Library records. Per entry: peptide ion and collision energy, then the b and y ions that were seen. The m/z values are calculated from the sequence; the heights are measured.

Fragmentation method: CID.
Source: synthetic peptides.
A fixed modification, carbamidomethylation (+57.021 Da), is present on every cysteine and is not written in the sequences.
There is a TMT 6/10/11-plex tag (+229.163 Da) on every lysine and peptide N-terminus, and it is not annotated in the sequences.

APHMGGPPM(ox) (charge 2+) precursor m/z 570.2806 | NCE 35
166.053 9 y(1)
263.106 15 y(2)
301.207 13 b(1)
333.683 82 b(4)++
360.159 55 y(3)
362.194 4 b(5)++
371.654 2 y(7)++
390.705 44 b(6)++
398.260 9 b(2)
417.180 16 y(4)
420.181 1 y(8)++
439.231 37 b(7)++
474.202 26 y(5)
487.758 100 b(8)++
535.319 34 b(3)
605.242 15 y(6)
666.359 27 b(4)
723.381 20 b(5)
742.301 2 y(7)
780.402 70 b(6)
839.354 8 y(8)
877.455 10 b(7)
974.508 34 b(8)

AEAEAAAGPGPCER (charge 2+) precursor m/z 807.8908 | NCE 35
301.207 8 b(1)
304.162 2 y(2)
386.674 3 y(7)++
430.250 31 b(2)
501.287 18 b(3)
561.245 9 y(4)
618.266 3 y(5)
630.330 53 b(4)
701.367 41 b(5)
715.319 27 y(6)
772.341 100 y(7)
843.378 86 y(8)
900.462 47 b(8)
914.415 28 y(9)
985.452 52 y(10)
997.515 2 b(9)
1054.537 12 b(10)
1114.495 18 y(11)
1185.532 35 y(12)
1314.574 19 y(13)
1440.663 9 b(13)

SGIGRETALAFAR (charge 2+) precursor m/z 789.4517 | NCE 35
246.156 4 y(2)
317.202 8 b(1)
374.224 10 b(2)
393.224 4 y(3)
415.240 2 b(6)++
464.262 10 y(4)
465.764 4 b(7)++
487.308 18 b(3)
501.283 8 b(8)++
544.329 12 b(4)
546.301 4 y(10)++
557.825 20 b(9)++
577.346 6 y(5)
593.343 54 b(10)++
602.844 6 y(11)++
631.354 14 y(12)++
648.383 10 y(6)
666.877 76 b(11)++
700.430 22 b(5)
702.396 100 b(12)++
749.430 42 y(7)
829.473 16 b(6)
878.473 28 y(8)
930.521 4 b(7)
1001.558 8 b(8)
1091.596 2 y(10)
1114.642 10 b(9)
1185.679 24 b(10)
1261.701 2 y(12)
1332.747 16 b(11)
1403.784 54 b(12)

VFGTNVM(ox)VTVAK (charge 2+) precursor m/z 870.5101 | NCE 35
329.239 20 b(1)
376.276 100 y(1)
447.313 44 y(2)
476.307 20 b(2)
533.328 9 b(3)
546.381 21 y(3)
553.826 2 y(8)++
604.350 3 y(9)++
632.860 9 y(10)++
634.376 11 b(4)
647.429 34 y(4)
706.394 15 y(11)++
746.497 19 y(5)
748.419 24 b(5)
847.488 67 b(6)
893.533 27 y(6)
992.601 11 y(7)
994.523 12 b(7)
1093.591 15 b(8)
1106.644 9 y(8)
1194.639 14 b(9)
1207.692 8 y(9)
1264.713 14 y(10)
1293.707 20 b(10)
1364.745 32 b(11)
1411.782 29 y(11)

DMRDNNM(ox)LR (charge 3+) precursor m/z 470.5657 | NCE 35
175.119 3 y(1)
345.197 74 b(1)
374.186 6 b(4)++
435.238 3 y(3)
488.229 6 b(6)++
533.250 100 y(8)++
561.747 3 b(7)++
618.289 6 b(8)++

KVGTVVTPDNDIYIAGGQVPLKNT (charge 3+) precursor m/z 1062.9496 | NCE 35
472.321 3 b(5)++
521.855 3 b(6)++
572.379 7 b(7)++
587.428 2 b(1)
591.366 4 y(3)
678.419 8 b(9)++
686.497 2 b(2)
704.450 1 y(4)
735.440 2 b(10)++
745.432 1 y(12)++
792.953 28 b(11)++
801.503 76 y(5)
844.566 2 b(4)
849.496 28 b(12)++
900.572 18 y(6)
916.509 3 y(15)++
931.027 43 b(13)++
943.634 5 b(5)
974.023 2 y(16)++
987.569 69 b(14)++
1022.549 38 y(17)++
1028.630 6 y(7)
1042.703 10 b(6)
1051.599 2 b(16)++
1080.109 8 b(17)++
1085.652 13 y(8)
1142.673 40 y(9)
1143.750 56 b(7)
1172.141 5 y(20)++
1193.673 100 b(19)++
1213.710 30 y(10)
1298.741 3 b(21)++
1326.794 10 y(11)
1355.830 3 b(9)
1489.858 8 y(12)
1584.900 2 b(11)
1602.942 2 y(13)
1697.984 3 b(12)
1832.011 1 y(15)
1861.047 2 b(13)
1974.131 1 b(14)

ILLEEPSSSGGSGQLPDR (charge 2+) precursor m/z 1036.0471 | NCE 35
343.254 15 b(1)
387.199 4 y(3)
456.338 27 b(2)
500.283 3 y(4)
569.422 23 b(3)
685.363 3 y(6)
698.465 42 b(4)
772.395 2 y(7)
827.508 64 b(5)
829.416 4 y(8)
886.438 7 y(9)
924.560 3 b(6)
973.470 6 y(10)
1011.592 3 b(7)
1060.502 5 y(11)
1098.624 3 b(8)
1147.534 5 y(12)
1185.656 3 b(9)
1242.678 2 b(10)
1244.587 100 y(13)
1299.699 2 b(11)
1373.629 28 y(14)
1386.731 2 b(12)
1443.753 1 b(13)
1502.672 23 y(15)
1571.811 6 b(14)
1615.756 18 y(16)
1684.896 8 b(15)
1728.840 21 y(17)
1896.975 10 b(17)

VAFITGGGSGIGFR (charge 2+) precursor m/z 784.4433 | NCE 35
322.187 2 y(2)
329.239 39 b(1)
379.209 4 y(3)
400.276 41 b(2)
492.293 4 y(4)
547.344 70 b(3)
549.314 5 y(5)
636.346 4 y(6)
660.428 52 b(4)
693.368 5 y(7)
750.389 9 y(8)
761.476 32 b(5)
807.411 44 y(9)
818.497 8 b(6)
875.519 7 b(7)
908.458 86 y(10)
932.540 5 b(8)
1019.572 9 b(9)
1021.543 50 y(11)
1076.594 11 b(10)
1168.611 52 y(12)
1189.678 22 b(11)
1239.648 100 y(13)
1246.699 8 b(12)
1393.768 11 b(13)

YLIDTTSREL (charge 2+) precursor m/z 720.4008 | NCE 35
393.234 21 b(1)
417.246 1 y(3)
504.278 3 y(4)
506.318 23 b(2)
590.332 30 b(8)++
605.325 4 y(5)
619.402 21 b(3)
654.854 26 b(9)++
706.373 94 y(6)
734.429 100 b(4)
821.400 16 y(7)
835.476 7 b(5)
934.484 18 y(8)
936.524 7 b(6)
1023.556 4 b(7)
1047.568 20 y(9)

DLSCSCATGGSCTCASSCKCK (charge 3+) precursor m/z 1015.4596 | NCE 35
345.197 39 b(1)
376.276 15 y(1)
447.286 4 y(3)++
458.281 24 b(2)
527.301 15 y(4)++
536.306 28 y(2)
545.313 25 b(3)
570.817 13 y(5)++
614.333 39 y(6)++
649.852 16 y(7)++
705.344 32 b(4)
729.867 32 y(8)++
780.391 25 y(9)++
792.376 28 b(5)
860.406 37 y(10)++
893.564 23 y(3)
903.922 33 y(11)++
932.433 69 y(12)++
952.407 49 b(6)
960.944 100 y(13)++
1023.444 36 b(7)
1046.986 51 y(15)++
1053.595 29 y(4)
1124.491 56 b(8)
1127.001 53 y(16)++
1140.627 48 y(5)
1170.517 55 y(17)++
1181.513 19 b(9)
1227.659 63 y(6)
1238.534 31 b(10)
1250.533 49 y(18)++
1255.036 21 b(19)++
1294.049 83 y(19)++
1298.696 40 y(7)
1325.566 35 b(11)
1335.052 29 b(20)++
1350.591 100 y(20)++
1458.727 25 y(8)
1485.597 5 b(12)
1559.774 12 y(9)
1586.645 8 b(13)
1719.805 5 y(10)
1746.675 3 b(14)
1806.837 3 y(11)
1817.712 11 b(15)
1863.859 7 y(12)
1904.744 5 b(16)
1920.880 9 y(13)
1991.776 3 b(17)

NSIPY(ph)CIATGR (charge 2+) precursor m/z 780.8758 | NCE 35
232.140 2 y(2)
333.188 5 y(3)
344.213 12 b(1)
404.225 3 y(4)
431.245 42 b(2)
460.688 2 y(7)++
517.309 5 y(5)
544.329 50 b(3)
609.273 4 y(10)++
641.382 2 b(4)
677.340 1 y(6)
884.412 3 b(5)
920.370 7 y(7)
1017.422 100 y(8)
1044.442 2 b(6)
1130.506 25 y(9)
1157.526 9 b(7)
1217.538 15 y(10)
1228.563 7 b(8)
1329.611 2 b(9)
1386.633 12 b(10)

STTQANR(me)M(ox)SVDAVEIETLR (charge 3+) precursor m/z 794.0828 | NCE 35
288.203 2 y(2)
317.202 3 b(1)
389.251 17 y(3)
418.250 2 b(2)
465.766 1 y(8)++
501.780 16 b(7)++
518.293 4 y(4)
519.298 5 b(3)
523.280 7 y(9)++
572.814 3 y(10)++
575.298 2 b(8)++
616.330 2 y(11)++
618.814 3 b(9)++
631.377 33 y(5)
647.356 9 b(4)
668.348 5 b(10)++
689.848 5 y(12)++
718.393 16 b(5)
725.862 100 b(11)++
760.420 16 y(6)
761.380 45 b(12)++
774.906 34 y(13)++
810.914 13 b(13)++
831.928 4 y(14)++
832.436 11 b(6)
859.488 9 y(7)
867.446 5 y(15)++
875.436 41 b(14)++
930.525 85 y(8)
931.475 57 y(16)++
981.999 12 y(17)++
996.499 35 b(16)++
1002.553 4 b(7)
1032.523 10 y(18)++
1045.552 17 y(9)
1047.023 17 b(17)++
1103.565 13 b(18)++
1144.621 6 y(10)
1231.653 8 y(11)
1335.689 1 b(10)
1378.688 4 y(12)